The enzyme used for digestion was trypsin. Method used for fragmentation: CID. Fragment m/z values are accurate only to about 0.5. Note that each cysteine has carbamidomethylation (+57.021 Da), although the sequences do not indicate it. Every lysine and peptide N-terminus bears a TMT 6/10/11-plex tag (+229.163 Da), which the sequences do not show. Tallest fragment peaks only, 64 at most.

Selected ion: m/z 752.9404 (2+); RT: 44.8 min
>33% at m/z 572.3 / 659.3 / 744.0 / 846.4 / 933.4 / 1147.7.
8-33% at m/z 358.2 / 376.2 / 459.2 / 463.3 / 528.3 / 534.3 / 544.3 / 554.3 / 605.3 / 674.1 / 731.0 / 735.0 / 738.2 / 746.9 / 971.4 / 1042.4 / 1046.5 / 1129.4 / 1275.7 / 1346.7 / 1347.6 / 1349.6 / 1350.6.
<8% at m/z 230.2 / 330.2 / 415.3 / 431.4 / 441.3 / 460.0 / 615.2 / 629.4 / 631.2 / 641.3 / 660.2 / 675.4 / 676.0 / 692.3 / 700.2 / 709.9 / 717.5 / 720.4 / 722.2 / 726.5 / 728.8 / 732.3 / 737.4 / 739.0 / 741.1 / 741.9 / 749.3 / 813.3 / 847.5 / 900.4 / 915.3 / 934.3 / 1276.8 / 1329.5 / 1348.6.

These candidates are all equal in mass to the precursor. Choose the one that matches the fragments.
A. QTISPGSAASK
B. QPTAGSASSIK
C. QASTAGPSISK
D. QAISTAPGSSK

A fits best. b and y ions matched in the spectrum: 19 for A, 4 for B, 6 for C and 7 for D.

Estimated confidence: firm
Fragment ions: y7 846.4 | y8 933.4 | prec-H2O 2+ 744.0 | b4 659.3 | b3 572.3 | y10 1147.7 | b1 358.2 | b2 459.2 | y9 1046.5 | y3 534.3 | y2 463.3 | b3-H2O 554.3 | y1 376.2 | b9 1042.4 | a3 544.3 | y4 605.3 | b10 1129.4 | b8 971.4 | b4 13C 660.2 | y8 13C 934.3 | b7 900.4 | a1 330.2 | y7 13C 847.5 | y6 749.3 | y5 692.3 | b4-H2O 641.3 | y8-H2O 915.3 | b6 813.3 | b2-H2O 441.3 | b2 13C 460.0 | y5-NH3 675.4 | y6-NH3 732.3